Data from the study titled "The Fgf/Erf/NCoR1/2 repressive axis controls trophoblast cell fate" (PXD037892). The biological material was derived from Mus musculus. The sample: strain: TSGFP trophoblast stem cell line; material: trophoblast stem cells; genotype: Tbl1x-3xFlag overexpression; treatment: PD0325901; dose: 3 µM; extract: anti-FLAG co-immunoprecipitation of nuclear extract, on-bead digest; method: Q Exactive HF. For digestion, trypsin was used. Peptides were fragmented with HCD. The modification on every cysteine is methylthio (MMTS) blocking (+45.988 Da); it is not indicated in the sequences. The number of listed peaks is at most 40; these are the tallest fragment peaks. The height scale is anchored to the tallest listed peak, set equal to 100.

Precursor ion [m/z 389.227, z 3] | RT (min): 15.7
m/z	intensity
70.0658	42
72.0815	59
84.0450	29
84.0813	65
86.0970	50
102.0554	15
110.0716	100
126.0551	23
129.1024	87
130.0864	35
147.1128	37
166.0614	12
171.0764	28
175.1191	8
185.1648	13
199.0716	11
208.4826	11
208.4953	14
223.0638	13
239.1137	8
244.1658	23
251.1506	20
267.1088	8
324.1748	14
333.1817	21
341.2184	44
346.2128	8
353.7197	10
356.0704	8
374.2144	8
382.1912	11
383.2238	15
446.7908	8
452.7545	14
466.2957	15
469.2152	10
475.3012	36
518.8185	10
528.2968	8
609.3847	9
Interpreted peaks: 147.1128 -> y(1) +K, 244.1658 -> y(2) +P, 341.2184 -> y(3) +P, 446.7908 -> y(8)^2+, 475.3012 -> y(9)^2+ +G, 518.8185 -> y(10)^2+ +S, 346.2128 -> y(10)^3+, 129.1024 -> y(1)-18, 130.0864 -> y(1)-17, 199.0716 -> b(2)-18, 469.2152 -> b(5)-18, 452.7545 -> b(9)-18^2+, 102.0554 -> a(1), 383.2238 -> p-18^3+, 70.0658 -> imm(P), 84.0450 -> imm(E-18), 84.0813 -> imm(K-17), 86.0970 -> imm(L/I)
Rank 1: ESGGRPIKPPK (99%)
Theoretical neutral mass: 1164.6615 Da | Intensity explained: 56% | Bond coverage: 6 of 10 | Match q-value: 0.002 | Protein: Bromodomain-containing protein 3 (Brd3, Q8K2F0) | Neutral mass: 1164.659 Da | Residues the ladder does not order: G4-K8